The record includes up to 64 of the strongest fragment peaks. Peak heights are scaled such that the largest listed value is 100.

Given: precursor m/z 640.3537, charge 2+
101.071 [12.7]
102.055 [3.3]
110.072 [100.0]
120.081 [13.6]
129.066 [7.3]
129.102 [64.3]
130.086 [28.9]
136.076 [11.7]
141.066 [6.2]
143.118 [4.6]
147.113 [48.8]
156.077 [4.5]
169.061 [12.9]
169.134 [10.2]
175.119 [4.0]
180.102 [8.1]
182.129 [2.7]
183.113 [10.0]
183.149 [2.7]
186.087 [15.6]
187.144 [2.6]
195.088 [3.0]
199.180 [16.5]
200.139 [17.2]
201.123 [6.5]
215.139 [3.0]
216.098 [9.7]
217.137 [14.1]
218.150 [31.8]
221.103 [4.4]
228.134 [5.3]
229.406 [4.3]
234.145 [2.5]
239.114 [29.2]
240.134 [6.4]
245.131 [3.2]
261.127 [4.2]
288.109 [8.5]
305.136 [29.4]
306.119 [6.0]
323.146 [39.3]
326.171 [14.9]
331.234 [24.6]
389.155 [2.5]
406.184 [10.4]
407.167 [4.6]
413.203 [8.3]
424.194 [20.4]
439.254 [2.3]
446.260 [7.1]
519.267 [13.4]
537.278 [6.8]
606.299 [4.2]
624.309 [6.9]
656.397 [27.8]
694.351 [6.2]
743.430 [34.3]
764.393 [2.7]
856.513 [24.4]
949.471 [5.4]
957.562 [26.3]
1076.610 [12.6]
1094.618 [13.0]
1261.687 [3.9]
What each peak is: [(147.113, "y_1"), (218.150, "y_2"), (331.234, "y_3"), (446.260, "y_4"), (656.397, "y_6"), (743.430, "y_7"), (856.513, "y_8"), (957.562, "y_9"), (1094.618, "y_10"), (186.087, "b_2"), (323.146, "b_3"), (424.194, "b_4"), (537.278, "b_5"), (624.309, "b_6"), (949.471, "b_9"), (129.102, "y_1-18"), (130.086, "y_1-17"), (200.139, "y_2-18"), (201.123, "y_2-17"), (1076.610, "y_10-18"), (169.061, "b_2-17"), (305.136, "b_3-18"), (306.119, "b_3-17"), (406.184, "b_4-18"), (407.167, "b_4-17"), (519.267, "b_5-18"), (606.299, "b_6-18"), (187.144, "int. TI-28"), (215.139, "int. TI"), (221.103, "int. HT-18"), (239.114, "int. HT"), (326.171, "int. PLD"), (413.203, "int. SPLD"), (439.254, "int. PLDL"), (101.071, "imm Q"), (110.072, "imm H")]
Match: GQHTISPLDLAK
Estimated confidence: 99%
Could also be: none found
PTMs: none
Explained intensity: 80%
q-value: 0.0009
From protein: Poly(rC)-binding protein 1 (Pcbp1, P60335)
Residues: 226-237
Organism: Mus musculus
Peptide ends: one end was not made by the enzyme
Order taken from the database: G1-Q2, P7-L8

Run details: The biological source of the sample is Mus musculus. Digestion was done with trypsin. The experiment used Q Exactive HF as its mass spectrometer. The peak lists were processed by MaxQuant, which moves fragments of known charge to their 1+ m/z.